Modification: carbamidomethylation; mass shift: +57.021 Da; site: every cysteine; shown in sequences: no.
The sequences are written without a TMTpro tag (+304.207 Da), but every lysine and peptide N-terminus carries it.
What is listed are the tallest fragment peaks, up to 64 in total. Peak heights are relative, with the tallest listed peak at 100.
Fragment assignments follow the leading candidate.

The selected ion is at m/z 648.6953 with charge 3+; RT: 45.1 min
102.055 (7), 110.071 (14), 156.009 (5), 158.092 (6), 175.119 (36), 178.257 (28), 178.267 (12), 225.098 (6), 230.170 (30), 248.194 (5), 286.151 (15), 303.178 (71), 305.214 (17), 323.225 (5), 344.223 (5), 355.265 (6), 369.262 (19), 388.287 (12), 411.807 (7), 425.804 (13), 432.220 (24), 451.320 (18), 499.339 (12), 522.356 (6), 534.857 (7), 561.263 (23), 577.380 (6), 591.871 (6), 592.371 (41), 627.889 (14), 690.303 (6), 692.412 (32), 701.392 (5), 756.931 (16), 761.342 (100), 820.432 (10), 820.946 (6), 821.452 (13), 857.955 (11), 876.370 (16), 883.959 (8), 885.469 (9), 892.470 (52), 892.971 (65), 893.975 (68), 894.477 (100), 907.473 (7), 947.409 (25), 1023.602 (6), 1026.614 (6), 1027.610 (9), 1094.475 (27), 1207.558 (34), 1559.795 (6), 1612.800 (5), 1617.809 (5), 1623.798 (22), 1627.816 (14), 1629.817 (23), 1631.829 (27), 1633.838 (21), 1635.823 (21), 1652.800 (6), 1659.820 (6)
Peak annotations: immonium E at 102.06, y(1)-NH3 at 158.09, y(1) at 175.12, y(2)-NH3 at 286.15, y(2) at 303.18, cleaved tag at 305.21, b(1)++ at 369.26, b(2)++ at 425.80, y(3) at 432.22, b(3)++ at 499.34, b(4)++ at 534.86, y(4) at 561.26, b(5)++ at 592.37, b(6)++ at 627.89, y(5) at 690.30, b(7)++ at 692.41, b(8)++ at 756.93, y(6) at 761.34, b(9)++ at 821.45, y(7) at 876.37, y(8) at 947.41, y(9) at 1094.48, y(10) at 1207.56
Likeliest peptide: KLFADAEEEQR [very strong, 99%]
Modifications: only the fixed ones
Intensity explained: 45%
Protein's organism: Mus musculus
Order not shown by the fragments: none

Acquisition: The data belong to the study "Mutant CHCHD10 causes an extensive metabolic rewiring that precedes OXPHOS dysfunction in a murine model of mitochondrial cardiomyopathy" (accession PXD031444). This one is from Mus musculus. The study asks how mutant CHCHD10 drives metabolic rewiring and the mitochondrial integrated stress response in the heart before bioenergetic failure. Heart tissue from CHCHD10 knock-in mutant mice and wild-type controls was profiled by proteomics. Experimental condition: material: heart. Proteolytic enzyme: trypsin. MS2 spectra: HCD, acquired on Orbitrap Fusion Lumos.